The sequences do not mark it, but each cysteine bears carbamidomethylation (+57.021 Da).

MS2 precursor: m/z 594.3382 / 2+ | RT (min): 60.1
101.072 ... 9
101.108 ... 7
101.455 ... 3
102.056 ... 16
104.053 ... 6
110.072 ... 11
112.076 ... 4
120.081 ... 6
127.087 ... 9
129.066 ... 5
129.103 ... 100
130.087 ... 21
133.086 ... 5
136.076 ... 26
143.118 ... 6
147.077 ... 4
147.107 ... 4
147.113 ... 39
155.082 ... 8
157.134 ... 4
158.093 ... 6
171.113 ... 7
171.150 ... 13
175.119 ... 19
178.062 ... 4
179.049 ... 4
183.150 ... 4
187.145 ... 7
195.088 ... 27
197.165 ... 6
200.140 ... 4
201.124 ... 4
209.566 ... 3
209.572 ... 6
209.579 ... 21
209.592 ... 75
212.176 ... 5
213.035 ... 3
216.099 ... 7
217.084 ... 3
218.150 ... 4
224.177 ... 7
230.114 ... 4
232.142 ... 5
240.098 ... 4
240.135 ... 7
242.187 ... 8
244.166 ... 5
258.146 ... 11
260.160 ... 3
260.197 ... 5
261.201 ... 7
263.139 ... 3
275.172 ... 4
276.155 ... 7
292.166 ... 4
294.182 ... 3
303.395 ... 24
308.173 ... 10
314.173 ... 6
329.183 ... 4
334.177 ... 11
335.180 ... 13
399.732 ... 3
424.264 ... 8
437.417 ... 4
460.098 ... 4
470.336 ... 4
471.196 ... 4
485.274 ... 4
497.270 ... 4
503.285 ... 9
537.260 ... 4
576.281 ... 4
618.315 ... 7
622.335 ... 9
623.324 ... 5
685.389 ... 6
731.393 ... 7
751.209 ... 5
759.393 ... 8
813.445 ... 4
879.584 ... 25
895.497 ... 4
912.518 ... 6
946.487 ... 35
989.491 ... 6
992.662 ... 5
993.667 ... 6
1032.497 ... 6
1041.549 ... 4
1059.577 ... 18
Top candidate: KLSQLDQVEK
Certainty: 0.99
Could also be: -
Modified residues: none | Precursor error: +5.1 ppm | Intensity explained: 37% | Backbone bonds with an ion: 8 of 9 | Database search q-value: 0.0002 | Neutral mass: 1186.662 Da | Residues the ladder does not order: S3-Q4
Peaks accounted for: y1 = 147.113 | y2 = 276.155 | y4 = 503.285 | y5 = 618.315 | y6 = 731.393 | y8 = 946.487 | y9 = 1059.577 | b2 = 242.187 | b6 = 685.389 | b7 = 813.445 | b8 = 912.518 | b9 = 1041.549 | y1-H2O = 129.103 | y1-NH3 = 130.087 | y2-H2O = 258.146 | y4-H2O = 485.274 | b2-H2O = 224.177 | b8-NH3 = 895.497 | a1 = 101.108 | int LSQ = 329.183 | Imm-Q = 101.072 | Imm-E = 102.056

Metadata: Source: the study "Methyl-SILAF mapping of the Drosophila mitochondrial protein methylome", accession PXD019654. Organism: Drosophila melanogaster. Digested with trypsin. For these spectra the fragmentation method was HCD.